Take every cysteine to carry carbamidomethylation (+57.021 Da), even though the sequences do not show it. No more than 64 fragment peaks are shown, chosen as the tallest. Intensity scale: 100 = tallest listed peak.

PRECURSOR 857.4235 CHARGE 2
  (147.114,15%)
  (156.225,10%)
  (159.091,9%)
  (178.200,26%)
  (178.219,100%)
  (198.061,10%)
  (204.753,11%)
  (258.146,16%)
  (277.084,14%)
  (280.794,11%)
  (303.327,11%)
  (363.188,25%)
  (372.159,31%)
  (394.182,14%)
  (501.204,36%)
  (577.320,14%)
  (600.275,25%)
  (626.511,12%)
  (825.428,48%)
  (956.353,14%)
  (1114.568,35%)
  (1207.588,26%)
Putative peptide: [-17.0265]-QLM[+15.9949]EVFKFDTISEK [90%]
PTMs: cyclisation to pyroglutamate on the N-terminus and oxidation on M3
Monoisotopic mass: 1712.8331 Da
Bonds covered: 6 of 13
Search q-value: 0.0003
Order not shown by the fragments: Q1-M3, F6-D9, T10-I11, S12-E13
Fragment assignments:
147.114: y1
258.146: y2-H2O
363.188: y3
372.159: b3
501.204: b4
577.320: y5
600.275: b5
825.428: precursor-CH4SO(2+)
1114.568: y9

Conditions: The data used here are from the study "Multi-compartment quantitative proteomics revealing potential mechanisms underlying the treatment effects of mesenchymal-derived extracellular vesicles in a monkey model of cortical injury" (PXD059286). Source organism: Macaca mulatta. The sample: material: depleted plasma; health: cortical injury of primary motor cortex; time: 14 days after injury (before second infusion). Proteolytic enzyme: trypsin. Instrument: Orbitrap Fusion Lumos (fragmentation by HCD).